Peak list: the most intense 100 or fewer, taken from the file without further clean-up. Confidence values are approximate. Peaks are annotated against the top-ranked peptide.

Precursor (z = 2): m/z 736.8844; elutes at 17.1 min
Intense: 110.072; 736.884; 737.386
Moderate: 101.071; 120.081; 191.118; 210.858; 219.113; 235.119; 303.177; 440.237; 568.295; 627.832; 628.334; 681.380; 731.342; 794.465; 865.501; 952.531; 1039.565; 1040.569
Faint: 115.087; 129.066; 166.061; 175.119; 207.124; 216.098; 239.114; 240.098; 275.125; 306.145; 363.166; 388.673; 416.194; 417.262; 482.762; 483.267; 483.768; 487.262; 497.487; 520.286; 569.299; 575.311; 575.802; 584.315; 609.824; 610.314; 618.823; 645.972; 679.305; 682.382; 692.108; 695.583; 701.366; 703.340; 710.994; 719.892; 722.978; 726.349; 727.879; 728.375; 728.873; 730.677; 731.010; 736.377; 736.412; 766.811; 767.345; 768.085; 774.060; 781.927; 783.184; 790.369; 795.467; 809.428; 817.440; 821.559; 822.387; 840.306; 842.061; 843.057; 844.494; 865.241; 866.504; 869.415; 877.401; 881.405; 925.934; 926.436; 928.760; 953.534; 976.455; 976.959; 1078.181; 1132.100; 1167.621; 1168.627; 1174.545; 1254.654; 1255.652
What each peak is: 175.119 (y1 +R), 303.177 (y2 +Q), 440.237 (y3 +H), 568.295 (y4 +Q), 681.380 (y5 +I), 794.465 (y6 +L), 865.501 (y7 +A), 952.531 (y8 +S), 1039.565 (y9 +S), 520.286 (y9^2), 1167.621 (y10 +Q), 584.315 (y10^2), 1254.654 (y11 +S), 627.832 (y11^2), 701.366 (y12^2 +F), 219.113 (b2 +AF), 306.145 (b3 +S), 679.305 (b7), 575.311 (y10-18^2), 575.802 (y10-17^2), 618.823 (y11-18^2), 416.194 (b4-18), 191.118 (a2), 727.879 (precursor-18^2), 728.375 (precursor-17^2), 736.884 (precursor^2), 216.098 (internal SQ), 363.166 (internal FSQ), 101.071 (imm(Q)), 110.072 (imm(H)), 120.081 (imm(F)), 569.299 (y4 M+1), 628.334 (y11^2 M+1), 682.382 (y5 M+1), 728.873 (precursor-17^2 M+1), 737.386 (precursor^2 M+1), 795.467 (y6 M+1), 866.504 (y7 M+1), 953.534 (y8 M+1), 1040.569 (y9 M+1), 1168.627 (y10 M+1), 1255.652 (y11 M+1)
Possible peptides:
  AFSQSSALIQHQR, 99%
PTMs: none | Molecular formula: C63H101N21O20 | Precursor mass error: +0.7 ppm | Measured neutral mass: 1471.754 Da | Residues the ladder does not order: none

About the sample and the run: Sample origin: Homo sapiens. For digestion, trypsin was used. Frag. method: HCD.